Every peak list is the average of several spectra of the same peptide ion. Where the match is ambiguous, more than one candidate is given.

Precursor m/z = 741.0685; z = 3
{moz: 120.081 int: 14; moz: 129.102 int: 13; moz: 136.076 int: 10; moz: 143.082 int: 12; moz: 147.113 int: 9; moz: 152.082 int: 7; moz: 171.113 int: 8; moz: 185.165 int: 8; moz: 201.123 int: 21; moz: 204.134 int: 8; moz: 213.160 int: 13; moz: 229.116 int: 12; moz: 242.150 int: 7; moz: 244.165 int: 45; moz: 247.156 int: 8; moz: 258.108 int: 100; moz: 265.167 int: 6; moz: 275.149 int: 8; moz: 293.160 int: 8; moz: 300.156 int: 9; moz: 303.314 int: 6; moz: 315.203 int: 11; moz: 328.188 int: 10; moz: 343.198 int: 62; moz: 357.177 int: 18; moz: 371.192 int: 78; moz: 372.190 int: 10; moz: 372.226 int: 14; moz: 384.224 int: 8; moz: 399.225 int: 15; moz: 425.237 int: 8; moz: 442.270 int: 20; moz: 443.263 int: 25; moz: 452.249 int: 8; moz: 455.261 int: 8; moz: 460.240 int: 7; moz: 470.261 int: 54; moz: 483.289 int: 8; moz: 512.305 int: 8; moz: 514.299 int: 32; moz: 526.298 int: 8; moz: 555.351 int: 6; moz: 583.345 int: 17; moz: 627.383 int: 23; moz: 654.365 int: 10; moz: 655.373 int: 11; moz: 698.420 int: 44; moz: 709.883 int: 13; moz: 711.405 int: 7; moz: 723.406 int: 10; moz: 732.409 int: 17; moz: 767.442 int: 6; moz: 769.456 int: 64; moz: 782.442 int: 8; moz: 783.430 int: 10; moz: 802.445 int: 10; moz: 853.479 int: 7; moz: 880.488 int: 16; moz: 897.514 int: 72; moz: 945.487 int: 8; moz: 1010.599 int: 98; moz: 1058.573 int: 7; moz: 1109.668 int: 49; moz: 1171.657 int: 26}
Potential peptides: {"K(carb)LNSAVFPGGQGGPLMHVIAGK": "very likely, 85%"}
Monoisotopic mass: 2220.1837 Da | Bond coverage: 5 of 21 | Species: Escherichia coli | Order not shown by the fragments: K1-F7, P8-G13, P14-H17, V18-A20
Labelled peaks:
{moz: 120.081 int: 14 assignment: F immonium; moz: 129.102 int: 13 assignment: y1-H2O; moz: 136.076 int: 10 assignment: ?; moz: 143.082 int: 12 assignment: ?; moz: 147.113 int: 9 assignment: y1; moz: 152.082 int: 7 assignment: ?; moz: 171.113 int: 8 assignment: ?; moz: 185.165 int: 8 assignment: ?; moz: 201.123 int: 21 assignment: ?; moz: 204.134 int: 8 assignment: y2; moz: 213.160 int: 13 assignment: ?; moz: 229.116 int: 12 assignment: ?; moz: 242.150 int: 7 assignment: ?; moz: 244.165 int: 45 assignment: y5^2+; moz: 247.156 int: 8 assignment: ?; moz: 258.108 int: 100 assignment: ?; moz: 265.167 int: 6 assignment: ?; moz: 275.149 int: 8 assignment: ?; moz: 293.160 int: 8 assignment: ?; moz: 300.156 int: 9 assignment: ?; moz: 303.314 int: 6 assignment: ?; moz: 315.203 int: 11 assignment: ?; moz: 328.188 int: 10 assignment: ?; moz: 343.198 int: 62 assignment: ?; moz: 357.177 int: 18 assignment: ?; moz: 371.192 int: 78 assignment: ?; moz: 372.190 int: 10 assignment: ?; moz: 372.226 int: 14 assignment: ?; moz: 384.224 int: 8 assignment: ?; moz: 399.225 int: 15 assignment: ?; moz: 425.237 int: 8 assignment: ?; moz: 442.270 int: 20 assignment: ?; moz: 443.263 int: 25 assignment: ?; moz: 452.249 int: 8 assignment: ?; moz: 455.261 int: 8 assignment: ?; moz: 460.240 int: 7 assignment: ?; moz: 470.261 int: 54 assignment: b9-H2O^2+; moz: 483.289 int: 8 assignment: y9^2+; moz: 512.305 int: 8 assignment: ?; moz: 514.299 int: 32 assignment: ?; moz: 526.298 int: 8 assignment: ?; moz: 555.351 int: 6 assignment: ?; moz: 583.345 int: 17 assignment: ?; moz: 627.383 int: 23 assignment: ?; moz: 654.365 int: 10 assignment: ?; moz: 655.373 int: 11 assignment: ?; moz: 698.420 int: 44 assignment: ?; moz: 709.883 int: 13 assignment: y15^2+; moz: 711.405 int: 7 assignment: ?; moz: 723.406 int: 10 assignment: ?; moz: 732.409 int: 17 assignment: ?; moz: 767.442 int: 6 assignment: ?; moz: 769.456 int: 64 assignment: ?; moz: 782.442 int: 8 assignment: ?; moz: 783.430 int: 10 assignment: ?; moz: 802.445 int: 10 assignment: ?; moz: 853.479 int: 7 assignment: ?; moz: 880.488 int: 16 assignment: ?; moz: 897.514 int: 72 assignment: ?; moz: 945.487 int: 8 assignment: ?; moz: 1010.599 int: 98 assignment: ?; moz: 1058.573 int: 7 assignment: ?; moz: 1109.668 int: 49 assignment: ?; moz: 1171.657 int: 26 assignment: ?}

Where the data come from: This one is from Escherichia coli. Fragmentation mode: HCD.